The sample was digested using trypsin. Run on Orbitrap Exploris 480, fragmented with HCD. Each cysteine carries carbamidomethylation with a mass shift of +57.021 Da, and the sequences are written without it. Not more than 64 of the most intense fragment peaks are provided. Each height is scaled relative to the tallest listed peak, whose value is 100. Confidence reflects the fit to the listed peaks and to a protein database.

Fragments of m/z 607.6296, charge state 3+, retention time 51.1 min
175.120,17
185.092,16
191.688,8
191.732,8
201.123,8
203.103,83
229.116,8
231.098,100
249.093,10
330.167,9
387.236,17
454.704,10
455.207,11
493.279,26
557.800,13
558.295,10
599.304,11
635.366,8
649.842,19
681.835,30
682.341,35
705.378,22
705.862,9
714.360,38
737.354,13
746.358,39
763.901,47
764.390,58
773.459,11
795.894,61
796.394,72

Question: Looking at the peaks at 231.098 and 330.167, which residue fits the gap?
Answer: Taking the difference yields 99.069, in agreement with valine (V), residue mass 99.068.

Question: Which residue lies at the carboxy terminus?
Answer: R (arginine).

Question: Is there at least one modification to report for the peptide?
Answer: Yes, the peptide has oxidation on M6.

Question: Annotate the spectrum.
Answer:
- y1, 175.120
- y6, 773.459
- y6 2+, 387.236
- y8 2+, 493.279
- y9 2+, 557.800
- y11 2+, 681.835
- y12 2+, 746.358
- y13 2+, 795.894
- b2, 231.098
- b3, 330.167
- y11-CH4SO 2+, 649.842
- y12-CH4SO 2+, 714.360
- y12-H2O 2+, 737.354
- a2, 203.103
- TM[+15.9949] internal, 249.093
- y11 2+ isotope, 682.341
- y13 2+ isotope, 796.394

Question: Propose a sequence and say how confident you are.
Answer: TEVETM[+15.9949]EPDTEVLRR
Confidence: 99%

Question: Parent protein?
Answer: Glycogen [starch] synthase (BV898_08769, A0A1W0WPQ5, Hypsibius exemplaris), residues 233 to 247.